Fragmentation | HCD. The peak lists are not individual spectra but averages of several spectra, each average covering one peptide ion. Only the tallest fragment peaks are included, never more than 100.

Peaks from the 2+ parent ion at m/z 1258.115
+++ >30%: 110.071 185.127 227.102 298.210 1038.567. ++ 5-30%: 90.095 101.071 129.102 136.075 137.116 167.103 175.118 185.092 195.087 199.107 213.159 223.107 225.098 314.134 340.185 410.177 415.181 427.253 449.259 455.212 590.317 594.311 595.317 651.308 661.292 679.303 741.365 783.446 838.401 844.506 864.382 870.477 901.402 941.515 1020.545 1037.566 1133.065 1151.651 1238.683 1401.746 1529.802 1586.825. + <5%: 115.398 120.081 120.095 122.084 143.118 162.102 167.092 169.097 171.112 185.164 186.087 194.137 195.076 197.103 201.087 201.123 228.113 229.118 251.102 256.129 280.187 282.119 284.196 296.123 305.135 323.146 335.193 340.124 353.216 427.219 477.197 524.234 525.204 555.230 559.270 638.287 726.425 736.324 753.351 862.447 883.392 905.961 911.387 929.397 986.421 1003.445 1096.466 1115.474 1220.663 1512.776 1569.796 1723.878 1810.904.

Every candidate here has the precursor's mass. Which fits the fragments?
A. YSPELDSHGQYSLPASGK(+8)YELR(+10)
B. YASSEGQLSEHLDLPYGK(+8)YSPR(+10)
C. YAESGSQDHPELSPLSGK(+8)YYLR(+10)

Option A.

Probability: 99%
Peaks accounted for: 1038.57 -> y9, 227.10 -> internal-PE, 110.07 -> immonium H, 185.13 -> y1, 298.21 -> y2, 455.21 -> internal-PELD, 1586.83 -> y14, 1238.68 -> y11, 1401.75 -> y12, 199.11 -> internal-PE-28, 136.08 -> immonium Y, 1151.65 -> y10, 340.19 -> internal-PEL, 225.10 -> internal-SH, 870.48 -> y7, 783.45 -> y6, 195.09 -> internal-HG, 314.13 -> internal-SPE, 590.32 -> y4, 449.26 -> internal-PASGK(+8), 901.40 -> a8, 941.52 -> y8, 1529.80 -> y13, 679.30 -> internal-PELDSH, 101.07 -> immonium Q, 1133.07 -> y20^2, 223.11 -> a2, 427.25 -> y3, 410.18 -> internal-SHGQ, 185.09 -> internal-SP, 929.40 -> b8, 167.09 -> internal-HG-28, 323.15 -> internal-HGQ, 862.45 -> y15^2, 251.10 -> b2, 1096.47 -> b10-18, 986.42 -> b9, 1723.88 -> y15, 282.12 -> internal-SHG, 169.10 -> internal-PA, 726.43 -> y5, 186.09 -> internal-GQ, 477.20 -> b4, 197.10 -> internal-SH-28, 229.12 -> internal-LD, 1810.90 -> y16, 1569.80 -> y14-17, 340.12 -> internal-DSH, 296.12 -> internal-SPE-18, 911.39 -> b8-18, 905.96 -> y16^2, 194.14 -> internal-GK(+8), 256.13 -> internal-PAS, 1220.66 -> y11-18, 201.12 -> internal-SL, 427.22 -> internal-SPEL, 1512.78 -> y13-17